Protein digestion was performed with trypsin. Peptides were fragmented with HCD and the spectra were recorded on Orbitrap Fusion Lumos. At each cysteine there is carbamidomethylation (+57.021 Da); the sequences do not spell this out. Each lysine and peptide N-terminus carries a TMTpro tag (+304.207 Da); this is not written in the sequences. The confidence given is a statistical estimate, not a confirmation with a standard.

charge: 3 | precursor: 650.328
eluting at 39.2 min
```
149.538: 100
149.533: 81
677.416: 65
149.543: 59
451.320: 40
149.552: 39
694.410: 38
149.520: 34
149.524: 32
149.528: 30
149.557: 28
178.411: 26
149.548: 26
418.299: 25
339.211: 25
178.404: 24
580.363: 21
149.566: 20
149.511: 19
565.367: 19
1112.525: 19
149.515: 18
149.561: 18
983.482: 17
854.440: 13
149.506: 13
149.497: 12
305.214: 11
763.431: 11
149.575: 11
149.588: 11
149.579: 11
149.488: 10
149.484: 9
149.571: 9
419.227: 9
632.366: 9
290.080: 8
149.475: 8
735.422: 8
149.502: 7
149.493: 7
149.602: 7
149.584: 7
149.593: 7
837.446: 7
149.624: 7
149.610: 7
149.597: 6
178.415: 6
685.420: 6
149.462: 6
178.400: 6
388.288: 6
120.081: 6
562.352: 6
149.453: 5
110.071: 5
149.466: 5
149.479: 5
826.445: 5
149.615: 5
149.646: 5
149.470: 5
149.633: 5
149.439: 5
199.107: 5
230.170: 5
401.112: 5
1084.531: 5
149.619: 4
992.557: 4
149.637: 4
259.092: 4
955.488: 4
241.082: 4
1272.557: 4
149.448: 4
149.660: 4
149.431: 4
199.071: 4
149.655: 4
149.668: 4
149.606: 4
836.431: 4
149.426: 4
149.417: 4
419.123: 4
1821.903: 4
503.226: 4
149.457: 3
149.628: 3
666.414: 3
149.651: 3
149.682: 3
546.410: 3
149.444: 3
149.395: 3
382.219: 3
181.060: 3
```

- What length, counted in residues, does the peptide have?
  It contains 10 residues.

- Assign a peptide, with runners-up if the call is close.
  * LFECEECPEK, probability 0.99

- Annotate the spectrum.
  120.08 imm. F
305.21 cleaved tag
339.21 y3^2+
401.11 int ECE-H2O
418.30 b1
419.12 int ECE
419.23 y4^2+
451.32 y1
562.35 y2-H2O
565.37 b2
580.36 y2
666.41 a3
677.42 y3
694.41 b3
826.45 a4
836.43 b4-H2O
837.45 y4
854.44 b4
955.49 a5
983.48 b5
1084.53 a6
1112.53 b6
1272.56 b7

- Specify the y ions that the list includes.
  y1, y2, y3 and y4.

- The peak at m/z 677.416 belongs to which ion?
  The ion observed at m/z 677.416 is y3. It represents the last 3 residues (PEK), charge 1+.

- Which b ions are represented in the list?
  b1, b2, b3, b4, b5, b6 and b7.